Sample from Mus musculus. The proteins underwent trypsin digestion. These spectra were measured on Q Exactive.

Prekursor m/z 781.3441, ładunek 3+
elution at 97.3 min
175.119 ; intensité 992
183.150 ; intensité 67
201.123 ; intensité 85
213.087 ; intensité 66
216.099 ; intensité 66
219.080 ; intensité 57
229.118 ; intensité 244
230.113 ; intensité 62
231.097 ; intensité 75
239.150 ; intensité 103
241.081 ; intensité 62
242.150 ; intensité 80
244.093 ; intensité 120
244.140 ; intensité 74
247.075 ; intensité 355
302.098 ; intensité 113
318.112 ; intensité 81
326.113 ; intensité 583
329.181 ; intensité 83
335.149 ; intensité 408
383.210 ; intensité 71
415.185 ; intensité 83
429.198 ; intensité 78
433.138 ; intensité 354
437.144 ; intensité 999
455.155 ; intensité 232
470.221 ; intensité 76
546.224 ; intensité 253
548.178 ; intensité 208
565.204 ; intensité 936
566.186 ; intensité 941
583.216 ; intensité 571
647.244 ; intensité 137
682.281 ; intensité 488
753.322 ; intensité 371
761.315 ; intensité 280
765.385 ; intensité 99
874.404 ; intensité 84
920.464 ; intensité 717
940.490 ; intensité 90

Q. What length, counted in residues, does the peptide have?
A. Its length is 20 residues.

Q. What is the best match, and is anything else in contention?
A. MDADLSQLQTEVEEAVQEC(+47.98)R (prob. 90%)

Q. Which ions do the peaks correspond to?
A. 437.144 [y3-H2O]; 175.119 [y1]; 566.186 [y4-NH3]; 565.204 [y4-H2O]; 326.113 [y2]; 583.216 [y4]; 682.281 [y5]; 753.322 [y6]; 247.075 [b2]; 433.138 [b4]; 761.315 [b7]; 546.224 [b5]; 229.118 [DL internal]; 455.155 [y3]; 302.098 [DAD internal]; 201.123 [LS internal]; 874.404 [b8]; 415.185 [DADL internal]; 329.181 [LSQ internal]; 318.112 [b3]; 242.150 [QL internal]; 429.198 [VEEA internal]; 231.097 [TE internal]; 213.087 [TE-H2O internal]; 216.099 [SQ internal]; 230.113 [QT internal]; 219.080 [a2]

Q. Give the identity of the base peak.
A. m/z 437.144 is identified as y3-H2O, representing the last 3 residues (ECR), charge 1+ after loss of water.

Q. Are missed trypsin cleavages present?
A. No missed sites.

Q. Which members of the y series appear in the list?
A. y1, y2, y3, y4, y5 and y6.

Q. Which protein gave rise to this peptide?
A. Myosin-7 (Myh7, Q91Z83), residues 1730 to 1749.